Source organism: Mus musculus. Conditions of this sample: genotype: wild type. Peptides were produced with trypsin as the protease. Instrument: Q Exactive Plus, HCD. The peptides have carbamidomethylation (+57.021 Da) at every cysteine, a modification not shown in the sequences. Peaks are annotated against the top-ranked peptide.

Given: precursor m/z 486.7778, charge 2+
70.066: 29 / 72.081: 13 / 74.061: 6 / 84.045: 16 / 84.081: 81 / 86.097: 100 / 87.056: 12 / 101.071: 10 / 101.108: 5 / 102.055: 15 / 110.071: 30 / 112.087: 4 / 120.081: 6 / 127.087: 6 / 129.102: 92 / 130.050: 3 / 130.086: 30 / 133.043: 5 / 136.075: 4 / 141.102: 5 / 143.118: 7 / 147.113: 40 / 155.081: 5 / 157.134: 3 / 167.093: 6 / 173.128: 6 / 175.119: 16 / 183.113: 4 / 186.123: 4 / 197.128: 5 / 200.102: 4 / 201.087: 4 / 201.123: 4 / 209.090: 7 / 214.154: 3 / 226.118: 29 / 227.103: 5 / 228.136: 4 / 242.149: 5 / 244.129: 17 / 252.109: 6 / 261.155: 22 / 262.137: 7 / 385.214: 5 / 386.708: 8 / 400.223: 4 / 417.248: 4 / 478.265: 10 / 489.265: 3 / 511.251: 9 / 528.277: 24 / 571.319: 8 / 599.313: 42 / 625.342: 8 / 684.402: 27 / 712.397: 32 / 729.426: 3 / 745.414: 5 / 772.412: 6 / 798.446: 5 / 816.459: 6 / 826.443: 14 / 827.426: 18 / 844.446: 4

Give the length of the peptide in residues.
8 residues in total.

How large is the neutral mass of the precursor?
With 1.00728 as the proton mass, (m/z − 1.00728) × 2 = 971.541 Da.

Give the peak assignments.
m/z 147.113: y1
m/z 261.155: y2
m/z 528.277: b4
m/z 599.313: b5
m/z 712.397: b6
m/z 826.443: b7
m/z 129.102: y1-H2O
m/z 130.086: y1-NH3
m/z 244.129: y2-NH3
m/z 511.251: b4-NH3
m/z 571.319: a5
m/z 684.402: a6
m/z 798.446: a7
m/z 478.265: precursor-NH3^2+
m/z 84.045: imm E-H2O
m/z 84.081: imm K-NH3
m/z 86.097: imm L/I
m/z 87.056: imm N
m/z 101.108: imm K
m/z 102.055: imm E
m/z 112.087: imm R-NH3

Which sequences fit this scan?
RELEALNK [0.98]

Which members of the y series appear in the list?
y1 and y2.

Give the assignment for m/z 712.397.
The peak at m/z 712.397 is the ion b6, which here means the first 6 residues (RELEAL), charge 1+.

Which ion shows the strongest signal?
The ion at m/z 86.097 is imm L/I, corresponding to the immonium ion of leucine or isoleucine.

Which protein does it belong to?
Microtubule-actin cross-linking factor 1, isoforms 1/2/3/4 (Macf1, Q9QXZ0), residues 5164 to 5171.